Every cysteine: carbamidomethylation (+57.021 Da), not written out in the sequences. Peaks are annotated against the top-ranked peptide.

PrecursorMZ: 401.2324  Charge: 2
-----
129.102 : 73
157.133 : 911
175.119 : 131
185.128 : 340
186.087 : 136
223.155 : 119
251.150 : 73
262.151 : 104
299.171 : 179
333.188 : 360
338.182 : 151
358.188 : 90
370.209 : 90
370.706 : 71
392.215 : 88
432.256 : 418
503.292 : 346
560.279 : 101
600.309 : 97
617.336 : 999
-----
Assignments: 175.12 -> y1, 262.15 -> y2, 333.19 -> y3, 432.26 -> y4, 503.29 -> y5, 617.34 -> y6, 185.13 -> b2, 299.17 -> b3, 370.21 -> b4, 600.31 -> y6-NH3, 157.13 -> a2, 186.09 -> internal-NA
Best candidate: ALNAVASR
Assignment confidence: 0.99
Modifications: none
Calculated mass: 800.4505 Da
Precursor mass error: -0.3 ppm
Explained intensity: 84%
Bond coverage: 6 of 7

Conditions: Metaproteomic analysis of biological traces recovered from historical garments to identify proteins from humans, microbes and other organisms. Thirteen textile samples were analysed. enzyme=trypsin. Note that the instrument was Orbitrap Astral.